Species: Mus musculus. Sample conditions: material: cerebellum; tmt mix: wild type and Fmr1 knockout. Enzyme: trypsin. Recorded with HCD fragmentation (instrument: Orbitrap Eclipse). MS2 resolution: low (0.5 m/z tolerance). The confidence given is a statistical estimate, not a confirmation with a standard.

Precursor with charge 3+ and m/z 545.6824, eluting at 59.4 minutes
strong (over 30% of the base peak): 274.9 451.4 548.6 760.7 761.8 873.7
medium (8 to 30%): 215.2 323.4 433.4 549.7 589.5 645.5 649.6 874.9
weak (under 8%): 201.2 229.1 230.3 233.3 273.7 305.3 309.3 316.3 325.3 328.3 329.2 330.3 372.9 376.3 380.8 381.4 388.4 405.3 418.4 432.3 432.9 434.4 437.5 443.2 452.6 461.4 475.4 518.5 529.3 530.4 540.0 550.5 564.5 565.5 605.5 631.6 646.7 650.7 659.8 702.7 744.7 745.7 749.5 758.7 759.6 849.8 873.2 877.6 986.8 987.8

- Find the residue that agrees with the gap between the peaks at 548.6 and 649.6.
  The step is 101.0; threonine (T) has residue mass 101.0 and matches it.

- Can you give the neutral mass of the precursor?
  1634.025 Da = 3 × (m/z − 1.00728).

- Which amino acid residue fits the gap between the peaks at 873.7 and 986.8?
  The separation is 113.1, consistent with leucine or isoleucine (L/I) at residue mass 113.1.

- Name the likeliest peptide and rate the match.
  (+304.21)-QLVDLLTPK(+304.21)
Posterior probability: 0.99
Close rivals: none found

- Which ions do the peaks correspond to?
  451.4 (y1) | 548.6 (y2) | 274.9 (y2(2+)) | 649.6 (y3) | 433.4 (b1) | 645.5 (b3) | 323.4 (b3(2+)) | 760.7 (b4) | 873.7 (b5) | 437.5 (b5(2+)) | 986.8 (b6) | 631.6 (y3-H2O) | 744.7 (y4-H2O) | 745.7 (y4-NH3) | 518.5 (a2) | 434.4 (b1 isotope) | 452.6 (y1 isotope) | 549.7 (y2 isotope) | 646.7 (b3 isotope) | 650.7 (y3 isotope) | 761.8 (b4 isotope) | 874.9 (b5 isotope)

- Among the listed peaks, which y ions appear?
  y1, y2 and y3.

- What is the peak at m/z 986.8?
  The ion at m/z 986.8 is b6, corresponding to the first 6 residues (QLVDLL), charge 1+.

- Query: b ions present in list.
  b1, b3, b4, b5 and b6.